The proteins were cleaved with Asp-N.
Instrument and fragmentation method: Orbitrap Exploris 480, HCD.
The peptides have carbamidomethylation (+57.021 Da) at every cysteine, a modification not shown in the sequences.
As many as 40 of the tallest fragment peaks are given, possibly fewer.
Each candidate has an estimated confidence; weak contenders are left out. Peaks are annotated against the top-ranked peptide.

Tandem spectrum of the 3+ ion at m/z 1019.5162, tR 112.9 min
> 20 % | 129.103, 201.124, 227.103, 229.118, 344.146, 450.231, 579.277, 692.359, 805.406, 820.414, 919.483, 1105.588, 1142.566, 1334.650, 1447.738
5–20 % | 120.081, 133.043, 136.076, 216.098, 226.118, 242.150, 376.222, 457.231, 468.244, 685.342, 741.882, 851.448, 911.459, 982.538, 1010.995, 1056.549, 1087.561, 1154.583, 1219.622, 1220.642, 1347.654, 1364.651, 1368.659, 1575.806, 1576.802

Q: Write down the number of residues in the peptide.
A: Residues: 26.

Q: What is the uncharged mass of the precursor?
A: In daltons, 3055.527, from (m/z − 1.00728) × 3.

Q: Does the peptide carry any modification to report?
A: No reportable modification.

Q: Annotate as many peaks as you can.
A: F immonium = 120.081 | C(cam) immonium = 133.043 | a(2) = 201.124 | PE internal = 227.103 | b(2) = 229.118 | LQ internal = 242.150 | b(3) = 344.146 | y(4) = 450.231 | b(4) = 457.231 | PELQ internal = 468.244 | y(5) = 579.277 | y(6) = 692.359 | b(13)(2+) = 805.406 | y(7) = 820.414 | b(7)-H2O = 851.448 | y(8) = 919.483 | b(8) = 982.538 | b(17)-H2O(2+) = 1010.995 | y(10)-H2O = 1087.561 | y(10) = 1105.588 | b(9) = 1142.566 | y(11) = 1219.622 | y(12) = 1334.650 | b(11) = 1368.659 | y(13) = 1447.738 | y(14) = 1575.806 | y(14) 13C = 1576.802

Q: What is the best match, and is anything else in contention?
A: DIDIFKHLCPELQIDNSVVQLETRSS
Reliability: confident, 99%

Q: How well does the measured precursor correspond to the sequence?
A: The calculated m/z equals 1019.5168; accordingly, the error equals -0.5 ppm.

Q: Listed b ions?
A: b2, b3, b4, b8, b9, b11 and b13.

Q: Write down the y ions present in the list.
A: y4, y5, y6, y7, y8, y10, y11, y12, y13 and y14.